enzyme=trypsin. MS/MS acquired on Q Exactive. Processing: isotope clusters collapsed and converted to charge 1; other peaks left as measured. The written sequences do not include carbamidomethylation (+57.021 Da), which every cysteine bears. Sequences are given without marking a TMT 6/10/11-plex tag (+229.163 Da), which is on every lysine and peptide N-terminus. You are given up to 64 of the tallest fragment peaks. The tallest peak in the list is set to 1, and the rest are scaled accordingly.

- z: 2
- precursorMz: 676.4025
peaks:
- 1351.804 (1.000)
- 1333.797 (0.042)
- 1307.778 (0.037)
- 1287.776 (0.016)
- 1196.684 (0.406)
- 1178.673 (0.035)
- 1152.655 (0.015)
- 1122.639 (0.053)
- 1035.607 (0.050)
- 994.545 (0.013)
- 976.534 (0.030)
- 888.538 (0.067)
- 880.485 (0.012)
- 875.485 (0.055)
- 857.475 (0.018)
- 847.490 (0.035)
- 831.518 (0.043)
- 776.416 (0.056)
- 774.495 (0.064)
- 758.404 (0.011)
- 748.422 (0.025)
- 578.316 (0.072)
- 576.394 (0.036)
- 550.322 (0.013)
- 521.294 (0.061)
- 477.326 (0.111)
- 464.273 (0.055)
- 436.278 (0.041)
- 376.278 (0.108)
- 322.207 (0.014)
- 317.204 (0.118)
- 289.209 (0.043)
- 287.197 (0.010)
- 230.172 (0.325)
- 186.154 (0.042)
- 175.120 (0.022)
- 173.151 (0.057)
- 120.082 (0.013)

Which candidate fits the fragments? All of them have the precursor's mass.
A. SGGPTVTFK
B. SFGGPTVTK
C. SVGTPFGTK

Answer: B
Matched b and y ions per candidate: 4 for A, 14 for B and 6 for C.

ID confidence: 99%
Peak identities: y_1 (376.278); y_2 (477.326); y_3 (576.394); y_5 (774.495); y_6 (831.518); y_7 (888.538); y_8 (1035.607); b_1 (317.204); b_2 (464.273); b_3 (521.294); b_4 (578.316); b_6 (776.416); b_7 (875.485); b_8 (976.534); b_6-H2O (758.404); b_7-H2O (857.475); a_1 (289.209); a_2 (436.278); a_4 (550.322); a_6 (748.422); a_7 (847.490); prec (1351.804); imm. F (120.082); intact tag (230.172)